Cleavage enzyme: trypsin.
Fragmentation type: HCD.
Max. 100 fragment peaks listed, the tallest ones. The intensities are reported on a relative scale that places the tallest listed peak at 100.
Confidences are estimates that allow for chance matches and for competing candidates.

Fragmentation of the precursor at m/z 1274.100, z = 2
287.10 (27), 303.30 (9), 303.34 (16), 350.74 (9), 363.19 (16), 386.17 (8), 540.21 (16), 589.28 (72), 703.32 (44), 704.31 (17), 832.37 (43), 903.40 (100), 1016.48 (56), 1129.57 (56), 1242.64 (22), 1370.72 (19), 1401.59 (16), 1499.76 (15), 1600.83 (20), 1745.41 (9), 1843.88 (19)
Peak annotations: 363.19 -> y3; 589.28 -> y5; 703.32 -> y6; 832.37 -> y7; 903.40 -> y8; 1016.48 -> y9; 1129.57 -> y10; 1242.64 -> y11; 1370.72 -> y12; 1499.76 -> y13; 1843.88 -> y16; 287.10 -> b3; 386.17 -> b4; 704.31 -> b7; 540.21 -> b6-NH3; 1401.59 -> b13-NH3
Interpretation: DGNVGNFNETEQILLAENPESEK, secure
Share of listed intensity explained: 90%; Backbone bonds with an ion: 13 of 22; Measured neutral mass: 2546.185 Da; Residues the ladder does not order: D1-N3, G5-F7, N8-T10, P19-E20, S21-K23